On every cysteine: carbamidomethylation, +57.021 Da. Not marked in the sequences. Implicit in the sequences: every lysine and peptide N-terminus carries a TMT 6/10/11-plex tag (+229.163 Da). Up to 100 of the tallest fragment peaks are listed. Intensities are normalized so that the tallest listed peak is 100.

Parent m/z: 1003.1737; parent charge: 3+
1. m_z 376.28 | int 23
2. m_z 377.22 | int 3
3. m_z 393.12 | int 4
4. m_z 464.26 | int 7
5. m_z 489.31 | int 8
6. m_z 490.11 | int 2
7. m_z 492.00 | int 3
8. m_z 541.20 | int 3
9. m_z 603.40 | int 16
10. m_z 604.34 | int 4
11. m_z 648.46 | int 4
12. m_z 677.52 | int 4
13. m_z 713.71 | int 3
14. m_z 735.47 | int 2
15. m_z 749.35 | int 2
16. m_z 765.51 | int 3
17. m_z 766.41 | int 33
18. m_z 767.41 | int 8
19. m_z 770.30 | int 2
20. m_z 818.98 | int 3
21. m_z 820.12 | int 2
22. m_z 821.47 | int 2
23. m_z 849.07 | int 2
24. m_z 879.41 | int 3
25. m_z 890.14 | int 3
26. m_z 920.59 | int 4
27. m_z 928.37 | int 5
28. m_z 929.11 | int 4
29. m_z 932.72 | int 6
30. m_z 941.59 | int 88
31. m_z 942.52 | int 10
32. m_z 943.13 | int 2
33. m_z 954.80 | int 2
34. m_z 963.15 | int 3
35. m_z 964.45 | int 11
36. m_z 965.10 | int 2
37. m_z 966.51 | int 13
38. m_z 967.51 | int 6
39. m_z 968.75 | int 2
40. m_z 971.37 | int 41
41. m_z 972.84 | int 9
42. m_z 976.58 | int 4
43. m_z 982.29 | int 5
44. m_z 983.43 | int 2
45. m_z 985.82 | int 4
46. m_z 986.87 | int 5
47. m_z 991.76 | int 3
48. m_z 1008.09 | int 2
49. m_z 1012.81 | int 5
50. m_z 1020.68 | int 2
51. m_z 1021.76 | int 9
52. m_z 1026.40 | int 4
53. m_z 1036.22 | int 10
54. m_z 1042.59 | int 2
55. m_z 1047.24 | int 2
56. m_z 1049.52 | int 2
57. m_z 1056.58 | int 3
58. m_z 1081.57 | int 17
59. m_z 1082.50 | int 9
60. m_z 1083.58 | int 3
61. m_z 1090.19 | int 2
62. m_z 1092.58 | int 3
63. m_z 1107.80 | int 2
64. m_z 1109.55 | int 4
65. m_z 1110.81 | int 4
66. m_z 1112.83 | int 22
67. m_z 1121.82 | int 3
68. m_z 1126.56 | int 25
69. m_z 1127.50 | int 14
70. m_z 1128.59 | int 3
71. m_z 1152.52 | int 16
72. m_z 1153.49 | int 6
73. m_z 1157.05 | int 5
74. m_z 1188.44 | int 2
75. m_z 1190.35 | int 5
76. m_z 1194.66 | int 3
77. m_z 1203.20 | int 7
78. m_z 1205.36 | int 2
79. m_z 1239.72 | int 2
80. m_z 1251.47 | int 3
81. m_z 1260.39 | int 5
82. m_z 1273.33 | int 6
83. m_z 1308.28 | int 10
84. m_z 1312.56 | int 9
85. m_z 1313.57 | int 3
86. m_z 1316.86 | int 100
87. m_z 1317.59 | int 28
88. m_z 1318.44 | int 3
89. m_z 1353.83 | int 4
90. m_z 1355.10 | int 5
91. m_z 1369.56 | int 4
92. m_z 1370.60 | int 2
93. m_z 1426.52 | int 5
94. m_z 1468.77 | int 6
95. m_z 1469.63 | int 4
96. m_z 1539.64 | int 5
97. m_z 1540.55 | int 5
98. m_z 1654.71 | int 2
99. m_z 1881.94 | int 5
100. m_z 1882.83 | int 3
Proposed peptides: {"YAPSGNYVACGGLDNICSIYNLK": "high, 99%"}
Modified residues: only the fixed ones
Elemental formula: C127[13C]8H209N31[15N]2O40S2
Matched intensity: 64%
Cleavages seen: 18 of 22
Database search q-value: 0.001
Precursor neutral mass: 3006.499 Da
Peaks accounted for:
376.28,y1
377.22,y1 isotope
393.12,b1
464.26,b2
489.31,y2
603.40,y3
604.34,y3 isotope
648.46,b4
749.35,y4-NH3
766.41,y4
767.41,y4 isotope
770.30,b13 2+
879.41,y5
928.37,y14 2+
941.59,b16 2+
964.45,b7-H2O or y15 2+
966.51,y6
967.51,y6 isotope
1021.76,b17 2+
1081.57,b8
1082.50,b8 isotope
1109.55,y7-NH3
1126.56,y7
1127.50,y7 isotope
1152.52,b9
1153.49,b9 isotope
1203.20,b20 2+
1239.72,y8
1308.28,y22 2+
1312.56,b10
1313.57,b10 isotope
1316.86,b22 2+
1353.83,y9
1369.56,b11
1370.60,b11 isotope
1426.52,b12
1468.77,y10
1469.63,y10 isotope
1539.64,b13
1540.55,b13 isotope
1654.71,b14
1881.94,b16
1882.83,b16 isotope

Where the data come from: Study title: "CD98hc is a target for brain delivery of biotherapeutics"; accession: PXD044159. Sample species: Homo sapiens. The proteins were cleaved with trypsin. Run on Orbitrap Fusion, fragmented with CID. Expect fragment mass errors of up to 0.5 m/z.